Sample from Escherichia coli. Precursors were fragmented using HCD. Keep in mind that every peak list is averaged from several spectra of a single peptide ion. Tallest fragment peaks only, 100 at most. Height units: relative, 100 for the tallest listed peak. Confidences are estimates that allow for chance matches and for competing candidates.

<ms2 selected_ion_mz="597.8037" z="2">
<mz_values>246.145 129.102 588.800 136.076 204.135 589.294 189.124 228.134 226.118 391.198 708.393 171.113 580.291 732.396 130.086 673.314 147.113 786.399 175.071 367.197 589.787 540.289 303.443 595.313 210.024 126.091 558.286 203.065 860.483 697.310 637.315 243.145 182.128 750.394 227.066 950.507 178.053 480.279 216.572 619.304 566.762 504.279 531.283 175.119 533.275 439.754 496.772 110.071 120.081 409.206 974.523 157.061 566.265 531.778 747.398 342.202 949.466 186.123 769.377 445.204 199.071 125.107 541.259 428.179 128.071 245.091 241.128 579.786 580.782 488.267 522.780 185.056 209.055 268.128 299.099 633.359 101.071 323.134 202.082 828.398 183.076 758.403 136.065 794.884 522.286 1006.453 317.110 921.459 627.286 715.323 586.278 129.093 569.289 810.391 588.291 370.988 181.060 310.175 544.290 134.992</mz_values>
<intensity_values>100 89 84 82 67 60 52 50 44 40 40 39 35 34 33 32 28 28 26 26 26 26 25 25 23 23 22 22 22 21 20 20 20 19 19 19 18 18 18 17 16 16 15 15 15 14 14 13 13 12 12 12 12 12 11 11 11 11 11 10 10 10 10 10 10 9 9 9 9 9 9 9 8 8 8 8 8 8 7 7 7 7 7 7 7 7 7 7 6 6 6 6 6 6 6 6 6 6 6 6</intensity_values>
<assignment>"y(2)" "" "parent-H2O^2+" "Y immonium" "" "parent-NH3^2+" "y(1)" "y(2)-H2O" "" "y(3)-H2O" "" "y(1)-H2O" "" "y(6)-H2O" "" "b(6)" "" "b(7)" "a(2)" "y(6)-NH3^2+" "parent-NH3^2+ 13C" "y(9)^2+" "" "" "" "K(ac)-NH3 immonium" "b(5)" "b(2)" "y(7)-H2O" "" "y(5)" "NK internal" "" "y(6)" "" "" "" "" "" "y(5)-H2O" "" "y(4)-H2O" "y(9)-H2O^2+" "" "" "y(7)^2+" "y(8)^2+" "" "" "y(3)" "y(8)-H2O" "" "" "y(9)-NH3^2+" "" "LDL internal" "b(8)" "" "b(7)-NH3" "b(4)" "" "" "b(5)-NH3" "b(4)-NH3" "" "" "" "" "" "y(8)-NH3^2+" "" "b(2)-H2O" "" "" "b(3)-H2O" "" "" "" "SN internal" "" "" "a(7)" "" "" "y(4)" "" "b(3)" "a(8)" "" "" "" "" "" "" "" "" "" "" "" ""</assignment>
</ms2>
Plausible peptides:
1. DSNKLDLYGK(+42.01) (confidence 65%)
2. DSNK(+42.01)LDLYGK (confidence 35%)
Source protein: Putative outer membrane porin protein NmpC (nmpC, P21420)